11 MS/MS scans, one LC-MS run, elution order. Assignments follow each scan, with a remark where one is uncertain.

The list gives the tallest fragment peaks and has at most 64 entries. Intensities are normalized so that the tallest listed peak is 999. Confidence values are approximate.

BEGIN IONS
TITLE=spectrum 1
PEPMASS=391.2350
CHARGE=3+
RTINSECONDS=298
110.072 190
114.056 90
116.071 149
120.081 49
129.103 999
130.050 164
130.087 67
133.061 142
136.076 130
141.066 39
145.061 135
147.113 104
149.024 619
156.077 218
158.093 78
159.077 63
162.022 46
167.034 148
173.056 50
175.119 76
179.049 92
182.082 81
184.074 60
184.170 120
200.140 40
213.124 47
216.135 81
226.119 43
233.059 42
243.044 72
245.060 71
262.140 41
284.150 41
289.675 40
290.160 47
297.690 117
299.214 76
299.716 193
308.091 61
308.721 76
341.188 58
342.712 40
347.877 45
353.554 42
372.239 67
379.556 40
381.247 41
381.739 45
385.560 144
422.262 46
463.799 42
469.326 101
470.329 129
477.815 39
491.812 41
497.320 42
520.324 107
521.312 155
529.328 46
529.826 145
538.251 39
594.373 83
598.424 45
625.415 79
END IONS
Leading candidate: [+42.0106]-ASKAKKRAVGN (strong, 90%)
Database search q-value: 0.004
Order not fixed by the main ion series: S2-K3, A4-V9
Peak assignments: y10-NH3++ 521.312, y10++ 529.826, prec-NH3+++ 385.560, y1 133.061, b10++ 520.324, b1 114.056, y2-NH3 173.056, y8++ 422.262, y10+++ 353.554, b9++ 491.812

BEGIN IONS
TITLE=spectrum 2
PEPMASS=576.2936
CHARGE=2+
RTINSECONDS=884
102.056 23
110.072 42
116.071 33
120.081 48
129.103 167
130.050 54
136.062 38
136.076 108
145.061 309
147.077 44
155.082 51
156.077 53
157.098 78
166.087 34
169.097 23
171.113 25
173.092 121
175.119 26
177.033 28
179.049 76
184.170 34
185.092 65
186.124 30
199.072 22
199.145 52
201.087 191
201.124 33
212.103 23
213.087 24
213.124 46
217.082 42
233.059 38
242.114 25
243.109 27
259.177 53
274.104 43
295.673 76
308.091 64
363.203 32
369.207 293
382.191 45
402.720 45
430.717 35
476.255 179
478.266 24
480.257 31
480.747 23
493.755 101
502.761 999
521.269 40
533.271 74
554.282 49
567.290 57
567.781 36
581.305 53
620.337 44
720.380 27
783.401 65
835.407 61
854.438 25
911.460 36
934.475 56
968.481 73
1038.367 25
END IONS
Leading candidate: AEVDRTTGRF (very strong, 99%)
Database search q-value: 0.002
Order not fixed by the main ion series: A1-E2, V3-D4, T7-R9
Peak assignments: y6++ 369.207, b2 201.087, y8++ 476.255, a2 173.092, b9++ 493.755, y7-NH3 835.407, prec-H2O++ 567.290, y8-NH3 934.475, y5 581.305, imm F 120.081, prec-NH3++ 567.781, y1 166.087, y4 480.257, y6-NH3 720.380, imm E 102.056

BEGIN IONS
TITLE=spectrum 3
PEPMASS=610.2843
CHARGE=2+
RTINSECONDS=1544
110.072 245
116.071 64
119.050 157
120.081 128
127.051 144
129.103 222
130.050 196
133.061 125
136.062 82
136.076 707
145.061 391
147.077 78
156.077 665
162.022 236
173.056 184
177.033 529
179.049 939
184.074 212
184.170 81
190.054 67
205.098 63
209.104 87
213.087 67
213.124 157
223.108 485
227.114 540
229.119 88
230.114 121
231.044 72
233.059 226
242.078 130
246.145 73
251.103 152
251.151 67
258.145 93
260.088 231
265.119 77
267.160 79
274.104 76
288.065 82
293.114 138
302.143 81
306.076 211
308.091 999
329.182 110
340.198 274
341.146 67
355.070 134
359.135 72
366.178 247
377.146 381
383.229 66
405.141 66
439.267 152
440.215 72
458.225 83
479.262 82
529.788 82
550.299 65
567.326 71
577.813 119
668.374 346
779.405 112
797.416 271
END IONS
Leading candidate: GDSYETQVIAH (very strong, 99%)
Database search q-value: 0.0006
Order not fixed by the main ion series: G1-D2
Peak assignments: imm Y 136.076, y1 156.077, y2 227.114, a2 145.061, y6 668.374, y3 340.198, y7 797.416, imm H 110.072, b3 260.088, b2 173.056, y4 439.267, b3-H2O 242.078, y7-H2O 779.405, int. TQV 329.182, y2-H2O 209.104, int. ETQV 458.225, y5 567.326, b4-H2O 405.141, y5-NH3 550.299

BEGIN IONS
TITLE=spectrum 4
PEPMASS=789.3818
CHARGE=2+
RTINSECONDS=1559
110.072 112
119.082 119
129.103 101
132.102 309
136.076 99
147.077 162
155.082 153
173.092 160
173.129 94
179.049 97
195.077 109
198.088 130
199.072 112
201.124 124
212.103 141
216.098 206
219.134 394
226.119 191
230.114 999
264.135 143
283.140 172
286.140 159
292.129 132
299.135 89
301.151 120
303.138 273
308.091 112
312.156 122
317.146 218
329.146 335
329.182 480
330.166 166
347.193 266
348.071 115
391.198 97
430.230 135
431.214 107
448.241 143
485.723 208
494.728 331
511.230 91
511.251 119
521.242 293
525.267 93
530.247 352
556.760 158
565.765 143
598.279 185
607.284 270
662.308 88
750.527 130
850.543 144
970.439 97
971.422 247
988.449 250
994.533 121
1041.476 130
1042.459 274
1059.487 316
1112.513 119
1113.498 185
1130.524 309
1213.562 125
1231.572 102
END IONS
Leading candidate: QYVHTGSSGAAATQSL (very strong, 99%)
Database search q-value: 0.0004
Order not fixed by the main ion series: Q1-Y2, H4-A10
Peak assignments: int. TQ 230.114, y3-H2O 329.182, y2 219.134, b11++ 530.247, b10++ 494.728, b11 1059.487, b12 1130.524, y1 132.102, b11-H2O++ 521.242, b11-NH3 1042.459, b13-H2O++ 607.284, y3 347.193, b10 988.449, b10-NH3 971.422, int. TQS 317.146, b10-H2O++ 485.723, int. QS 216.098, b12-NH3 1113.498, int. ATQ-H2O 283.140, y3-NH3 330.166, int. AT 173.092, b12-H2O++ 556.760, int. AT-H2O 155.082, y4 448.241, b12++ 565.765, a2 264.135, int. TQ-H2O 212.103, y4-H2O 430.230, b2 292.129, int. QS-H2O 198.088, b11-H2O 1041.476, b13-H2O 1213.562, y2-H2O 201.124, int. ATQ 301.151, b12-H2O 1112.513, imm H 110.072, y4-NH3 431.214, b13 1231.572, imm Y 136.076, b3 391.198, b10-H2O 970.439, b4-NH3 511.230, int. TQS-H2O 299.135

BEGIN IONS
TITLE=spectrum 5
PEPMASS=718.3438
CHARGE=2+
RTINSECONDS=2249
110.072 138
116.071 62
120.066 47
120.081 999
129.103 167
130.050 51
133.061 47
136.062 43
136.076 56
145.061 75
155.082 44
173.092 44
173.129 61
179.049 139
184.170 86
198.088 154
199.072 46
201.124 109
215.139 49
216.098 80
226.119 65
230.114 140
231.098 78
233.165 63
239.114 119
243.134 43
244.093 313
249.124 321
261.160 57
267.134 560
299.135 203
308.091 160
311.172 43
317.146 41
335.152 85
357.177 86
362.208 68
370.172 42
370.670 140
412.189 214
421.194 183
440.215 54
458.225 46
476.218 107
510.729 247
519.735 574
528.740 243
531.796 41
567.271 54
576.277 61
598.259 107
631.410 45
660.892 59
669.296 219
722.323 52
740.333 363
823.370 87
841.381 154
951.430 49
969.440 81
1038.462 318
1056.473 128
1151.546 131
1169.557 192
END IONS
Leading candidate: HTGSSGAAATQSLFT (very strong, 99%)
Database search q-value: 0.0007
Order not fixed by the main ion series: H1-T2, G3-A7
Peak assignments: imm F 120.081, b12-H2O++ 519.735, y2 267.134, b9 740.333, y2-H2O 249.124, b12-H2O 1038.462, b12++ 528.740, b8 669.296, b10-H2O++ 412.189, int. TQS-H2O 299.135, b13 1169.557, b10++ 421.194, b10 841.381, int. QS-H2O 198.088, int. TQ 230.114, b9++ 370.670, imm H 110.072, b13-H2O 1151.546, b12 1056.473, b2 239.114, int. SL 201.124, b7 598.259, b11-H2O++ 476.218, b10-H2O 823.370, b8++ 335.152, b11 969.440, int. QS 216.098, int. GS 145.061, y3-H2O 362.208, int. LF-CO 233.165, b13-H2O++ 576.277, int. SL-CO 173.129, int. LF 261.160, b9-H2O 722.323, b11-H2O 951.430, y1 120.066, int. AT 173.092, int. AT-H2O 155.082, int. TQS 317.146

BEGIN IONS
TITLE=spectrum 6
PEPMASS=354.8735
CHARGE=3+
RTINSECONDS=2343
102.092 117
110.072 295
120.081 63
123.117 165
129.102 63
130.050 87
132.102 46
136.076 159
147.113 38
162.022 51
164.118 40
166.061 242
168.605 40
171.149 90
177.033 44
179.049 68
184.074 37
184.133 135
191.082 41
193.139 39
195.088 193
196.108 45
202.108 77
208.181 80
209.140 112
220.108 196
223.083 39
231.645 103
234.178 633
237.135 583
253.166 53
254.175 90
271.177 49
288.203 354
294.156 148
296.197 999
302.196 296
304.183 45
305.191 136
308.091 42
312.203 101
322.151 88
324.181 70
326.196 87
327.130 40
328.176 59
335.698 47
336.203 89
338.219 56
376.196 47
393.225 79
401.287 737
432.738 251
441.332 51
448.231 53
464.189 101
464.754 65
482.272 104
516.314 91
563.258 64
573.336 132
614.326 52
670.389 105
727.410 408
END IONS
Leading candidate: VVHGPGDIRL (very strong, 99%)
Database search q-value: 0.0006
Order not fixed by the main ion series: none
Peak assignments: y3 401.287, y7 727.410, y2 288.203, imm H 110.072, y8++ 432.738, int. VHG 294.156, y5 573.336, y6 670.389, y9++ 482.272, y4 516.314, a2 171.149, b3 336.203, b4 393.225, y2-NH3 271.177, y6++ 335.698, y1 132.102, b3++ 168.605, int. GPGD 327.130

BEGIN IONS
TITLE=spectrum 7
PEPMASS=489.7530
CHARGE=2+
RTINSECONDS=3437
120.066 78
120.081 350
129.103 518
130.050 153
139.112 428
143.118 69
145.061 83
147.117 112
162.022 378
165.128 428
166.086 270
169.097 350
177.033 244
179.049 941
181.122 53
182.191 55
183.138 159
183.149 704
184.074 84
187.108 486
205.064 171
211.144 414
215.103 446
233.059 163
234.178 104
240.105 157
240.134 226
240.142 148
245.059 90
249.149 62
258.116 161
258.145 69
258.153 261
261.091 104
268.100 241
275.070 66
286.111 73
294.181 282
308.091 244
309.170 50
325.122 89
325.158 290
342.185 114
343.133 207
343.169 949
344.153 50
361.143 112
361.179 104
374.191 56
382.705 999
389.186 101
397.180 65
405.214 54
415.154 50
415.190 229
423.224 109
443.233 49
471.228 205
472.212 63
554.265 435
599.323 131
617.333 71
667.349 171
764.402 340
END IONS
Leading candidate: VDPIMEKF (very strong, 99%)
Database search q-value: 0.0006
Order not fixed by the main ion series: V1-D2
Peak assignments: y6++ 382.705, a2 187.108, b2 215.103, y4 554.265, imm F 120.081, y6 764.402, y2 294.181, y1 166.086, int. PIME 471.228, y5 667.349, int. PIMEK 599.323, int. PIM 342.185, y3 423.224, int. MEK 389.186, y6-NH3++ 374.191, y3-H2O 405.214

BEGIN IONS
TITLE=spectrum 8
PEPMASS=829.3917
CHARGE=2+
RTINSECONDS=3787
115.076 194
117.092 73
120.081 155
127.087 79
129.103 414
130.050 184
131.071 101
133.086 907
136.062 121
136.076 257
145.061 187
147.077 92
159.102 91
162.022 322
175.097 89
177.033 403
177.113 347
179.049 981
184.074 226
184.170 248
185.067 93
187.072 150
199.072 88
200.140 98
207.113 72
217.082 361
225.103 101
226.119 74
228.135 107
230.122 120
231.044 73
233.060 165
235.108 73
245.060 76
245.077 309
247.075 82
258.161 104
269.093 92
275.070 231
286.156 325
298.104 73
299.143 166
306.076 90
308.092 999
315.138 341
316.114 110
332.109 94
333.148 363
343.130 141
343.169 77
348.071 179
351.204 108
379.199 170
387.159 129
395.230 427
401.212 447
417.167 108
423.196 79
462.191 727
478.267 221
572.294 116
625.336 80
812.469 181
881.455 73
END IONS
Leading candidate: YAKFGSNINLEADES (weak, 60%) or something else (weak, 40%)
Peak assignments: y2-H2O 217.082, imm Y 136.076, imm F 120.081, y3-H2O 332.109, b2 235.108, b8 881.455, a2 207.113

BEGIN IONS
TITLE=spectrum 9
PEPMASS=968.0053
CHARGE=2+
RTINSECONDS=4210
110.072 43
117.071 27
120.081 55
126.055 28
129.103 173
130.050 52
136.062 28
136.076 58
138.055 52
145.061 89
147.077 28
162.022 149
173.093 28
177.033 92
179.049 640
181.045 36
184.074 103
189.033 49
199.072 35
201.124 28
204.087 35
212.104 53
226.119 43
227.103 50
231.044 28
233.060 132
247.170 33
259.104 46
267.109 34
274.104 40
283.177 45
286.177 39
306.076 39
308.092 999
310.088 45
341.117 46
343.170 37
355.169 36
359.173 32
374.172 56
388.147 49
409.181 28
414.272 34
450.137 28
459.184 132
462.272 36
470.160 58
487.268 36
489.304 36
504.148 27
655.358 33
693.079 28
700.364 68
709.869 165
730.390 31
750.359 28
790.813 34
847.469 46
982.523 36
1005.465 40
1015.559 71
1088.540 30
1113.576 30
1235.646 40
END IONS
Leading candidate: [+42.0106]-SSGNAKIGYPAPNFKATAV (strong, 90%)
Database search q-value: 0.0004
Order not fixed by the main ion series: S2-G3, K6-I7, G8-Y9, P10-A11, P12-F14, K15-V19
Peak assignments: b5 459.184, y10 1015.559, b7 700.364, imm Y 136.076, imm F 120.081, b1 130.050, b4 388.147, y8 847.469, y12 1235.646, b3 274.104, y5 489.304, b2-H2O 199.072, b11 1088.540

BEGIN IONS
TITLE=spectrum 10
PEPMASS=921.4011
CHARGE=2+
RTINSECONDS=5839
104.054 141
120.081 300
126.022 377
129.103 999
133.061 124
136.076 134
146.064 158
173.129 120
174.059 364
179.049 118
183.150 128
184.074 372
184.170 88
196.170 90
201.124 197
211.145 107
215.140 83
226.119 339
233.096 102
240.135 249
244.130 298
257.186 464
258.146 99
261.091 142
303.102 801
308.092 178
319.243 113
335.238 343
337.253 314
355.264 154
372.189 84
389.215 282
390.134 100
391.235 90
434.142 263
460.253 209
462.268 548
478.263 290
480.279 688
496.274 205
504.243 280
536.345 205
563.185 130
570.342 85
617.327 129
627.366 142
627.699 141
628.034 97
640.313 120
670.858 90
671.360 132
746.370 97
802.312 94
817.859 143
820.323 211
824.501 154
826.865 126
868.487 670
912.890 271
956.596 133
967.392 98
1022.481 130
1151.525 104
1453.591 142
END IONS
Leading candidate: [+42.0106]-MEMEKEFEEIDKAGN (very strong, 99%)
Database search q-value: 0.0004
Order not fixed by the main ion series: K12-A13
Peak assignments: b2 303.102, b1 174.059, imm F 120.081, y4 389.215, y5 504.243, prec-NH3++ 912.890, b3 434.142, b6 820.323, a1 146.064, b13-H2O++ 817.859, b11 1453.591, imm M 104.054, b4 563.185, y9 1022.481, y6 617.327, b13++ 826.865, y1 133.061, y11++ 640.313, y10 1151.525, int. EME 390.134, b7 967.392, y7 746.370, b6-H2O 802.312, y4-NH3 372.189

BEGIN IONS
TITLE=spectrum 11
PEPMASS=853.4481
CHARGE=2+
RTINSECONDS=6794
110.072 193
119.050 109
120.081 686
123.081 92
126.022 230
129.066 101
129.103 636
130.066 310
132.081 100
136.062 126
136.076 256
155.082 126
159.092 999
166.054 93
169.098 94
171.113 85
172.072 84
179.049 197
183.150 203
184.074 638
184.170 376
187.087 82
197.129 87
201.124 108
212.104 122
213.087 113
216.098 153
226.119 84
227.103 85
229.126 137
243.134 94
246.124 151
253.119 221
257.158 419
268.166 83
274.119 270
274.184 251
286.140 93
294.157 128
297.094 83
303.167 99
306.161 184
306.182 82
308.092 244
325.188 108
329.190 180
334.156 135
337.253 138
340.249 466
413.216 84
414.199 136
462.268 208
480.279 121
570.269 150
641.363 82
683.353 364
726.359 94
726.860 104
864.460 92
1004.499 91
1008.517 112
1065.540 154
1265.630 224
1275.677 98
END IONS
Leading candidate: GVHFELPDLGPIGANGL (strong, 90%)
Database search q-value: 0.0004
Order not fixed by the main ion series: G1-H3, F4-E5, P7-L9, P11-I12, G13-A14, N15-L17
Peak assignments: imm F 120.081, a2 129.103, b6 683.353, imm H 110.072, b10 1065.540, b5 570.269, y5-NH3 414.199, b3 294.157, b9 1008.517, int. GPIG 325.188, y3 303.167, b12 1275.677, y3-NH3 286.140, y2-H2O 171.113, int. LGP 268.166, y7 641.363

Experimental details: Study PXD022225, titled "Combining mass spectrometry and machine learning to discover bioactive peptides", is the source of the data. The sample was sourced from Mus musculus. Measurement was carried out with no protease digestion. Fragmented by HCD.